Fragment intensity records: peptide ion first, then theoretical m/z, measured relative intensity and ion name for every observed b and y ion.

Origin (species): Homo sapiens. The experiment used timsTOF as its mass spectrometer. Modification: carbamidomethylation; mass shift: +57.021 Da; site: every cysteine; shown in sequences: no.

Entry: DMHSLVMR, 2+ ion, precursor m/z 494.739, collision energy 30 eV
306.16; 154 <y2>
384.13; 251 <b3>
405.23; 260 <y3>
471.17; 154 <b4>
518.31; 180 <y4>
605.34; 1000 <y5>
683.32; 180 <b6>
742.40; 383 <y6>
873.44; 111 <y7>

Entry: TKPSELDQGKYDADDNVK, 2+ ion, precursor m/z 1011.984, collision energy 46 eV
360.22; 685 <y3>
475.25; 815 <y4>
656.36; 609 <b6>
661.32; 685 <y6>
771.39; 717 <b7>
899.45; 1000 <b8>
1124.52; 402 <y10>
1252.58; 652 <y11>
1367.61; 402 <y12>

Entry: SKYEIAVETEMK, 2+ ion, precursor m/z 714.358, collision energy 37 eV
216.13; 1000 <b2>
379.20; 886 <b3>
508.24; 870 <b4>
508.24; 268 <y4>
621.32; 276 <b5>
637.29; 634 <y5>
692.36; 780 <b6>
736.35; 480 <y6>
791.43; 667 <b7>
807.39; 870 <y7>
920.47; 398 <b8>
920.48; 463 <y8>
1021.52; 431 <b9>
1049.52; 73 <y9>
1212.58; 715 <y10>

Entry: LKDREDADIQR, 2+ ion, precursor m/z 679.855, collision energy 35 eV
416.26; 1000 <y3>
513.31; 404 <b4>
531.29; 458 <y4>
602.33; 307 <y5>
642.36; 452 <b5>
757.38; 608 <b6>
828.42; 542 <b7>
846.40; 518 <y7>
943.45; 289 <b8>
1184.59; 139 <b10>

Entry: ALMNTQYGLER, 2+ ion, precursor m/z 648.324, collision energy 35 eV
474.27; 755 <y4>
531.26; 618 <b5>
637.33; 618 <y5>
765.39; 1000 <y6>
822.38; 343 <b7>
866.44; 569 <y7>
980.48; 833 <y8>
1111.52; 265 <y9>

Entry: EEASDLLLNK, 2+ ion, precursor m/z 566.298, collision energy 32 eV
261.16; 893 <y2>
487.32; 968 <y4>
532.19; 505 <b5>
600.41; 1000 <y5>
715.43; 667 <y6>
802.47; 559 <y7>
871.44; 204 <b8>
873.50; 559 <y8>
1002.55; 634 <y9>

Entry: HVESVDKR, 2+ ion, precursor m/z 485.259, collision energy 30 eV
237.13; 717 <b2>
303.21; 602 <y2>
517.31; 377 <y4>
604.34; 587 <y5>
667.30; 1000 <b6>
733.38; 290 <y6>
832.45; 420 <y7>